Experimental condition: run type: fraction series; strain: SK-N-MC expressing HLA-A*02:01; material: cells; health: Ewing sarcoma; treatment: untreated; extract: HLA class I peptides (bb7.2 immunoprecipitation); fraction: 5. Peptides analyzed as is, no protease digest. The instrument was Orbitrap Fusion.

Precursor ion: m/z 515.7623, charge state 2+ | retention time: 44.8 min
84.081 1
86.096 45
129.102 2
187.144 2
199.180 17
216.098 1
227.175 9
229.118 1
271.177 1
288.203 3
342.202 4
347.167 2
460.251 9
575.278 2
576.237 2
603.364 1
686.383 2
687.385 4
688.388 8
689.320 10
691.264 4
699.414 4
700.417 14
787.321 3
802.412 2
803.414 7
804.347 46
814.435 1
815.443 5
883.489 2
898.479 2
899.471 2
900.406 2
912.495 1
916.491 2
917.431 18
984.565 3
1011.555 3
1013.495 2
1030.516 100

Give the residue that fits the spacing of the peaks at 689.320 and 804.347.
The spacing comes out at 115.027. That corresponds to aspartate (D), residue mass 115.027.

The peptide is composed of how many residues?
9 amino acid residues.

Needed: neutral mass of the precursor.
First m/z − 1.00728, then × 2: 1029.510 Da.

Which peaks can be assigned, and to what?
86.10,imm L/I
199.18,a2
227.18,b2
229.12,internal LD
271.18,y2-NH3
288.20,y2
342.20,b3
460.25,y4
575.28,y5
689.32,y6
787.32,y7-NH3
804.35,y7
900.41,y8-NH3
917.43,y8
1030.52,precursor

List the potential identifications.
{"ILDNDGDRL": "secure"}

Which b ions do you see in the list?
b2 and b3.